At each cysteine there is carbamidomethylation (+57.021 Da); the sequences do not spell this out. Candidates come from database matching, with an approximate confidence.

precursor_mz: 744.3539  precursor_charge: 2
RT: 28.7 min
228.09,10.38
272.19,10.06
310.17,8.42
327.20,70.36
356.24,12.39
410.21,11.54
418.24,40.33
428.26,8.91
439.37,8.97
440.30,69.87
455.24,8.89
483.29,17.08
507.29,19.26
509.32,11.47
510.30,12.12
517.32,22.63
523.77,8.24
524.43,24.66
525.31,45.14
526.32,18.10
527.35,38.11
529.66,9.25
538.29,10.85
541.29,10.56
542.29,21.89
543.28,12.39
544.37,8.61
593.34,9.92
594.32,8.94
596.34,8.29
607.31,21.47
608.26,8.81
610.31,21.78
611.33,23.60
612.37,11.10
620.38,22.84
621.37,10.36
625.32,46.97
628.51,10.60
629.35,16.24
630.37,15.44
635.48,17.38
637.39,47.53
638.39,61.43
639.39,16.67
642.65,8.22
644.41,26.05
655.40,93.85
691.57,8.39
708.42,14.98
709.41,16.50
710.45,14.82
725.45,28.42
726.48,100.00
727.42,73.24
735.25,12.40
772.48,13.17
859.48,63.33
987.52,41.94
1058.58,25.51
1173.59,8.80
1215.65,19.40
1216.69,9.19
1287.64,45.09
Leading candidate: TVNDAQSFSEVYK
Estimated confidence: high
Close rivals: none close
Monoisotopic mass: 1486.6940 Da | Mass error: -0.5 ppm | Cleavages seen: 9 of 12 | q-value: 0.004 | Source protein: Uncharacterized ABC transporter substrate-binding lipoprotein YvrC (yvrC, O34805) | Species: Bacillus subtilis | Specificity: one end was not made by the enzyme | Order not fixed by the main ion series: T1-V2, E10-V11, Y12-K13
Peak assignments:
mz,ion
310.17,y2
483.29,b5-H2O
538.29,y4
607.31,y5-H2O
608.26,y5-H2O M+1
611.33,b6-H2O
612.37,b6-H2O M+1
625.32,y5
629.35,b6
644.41,y11 2+
735.25,precursor-H2O 2+
772.48,y6
859.48,y7
987.52,y8
1058.58,y9
1173.59,y10
1287.64,y11

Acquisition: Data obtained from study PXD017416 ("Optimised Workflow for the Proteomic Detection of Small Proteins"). The sample originates from Bacillus subtilis subsp. subtilis str. 168. The sample: strain: 168 trp+; material: cells (intracellular proteins); extract: Arg-C digest; method: LTQ Orbitrap Elite, CID. Frag. method: CID. Fragment masses are of low resolution, good to about 0.5 m/z.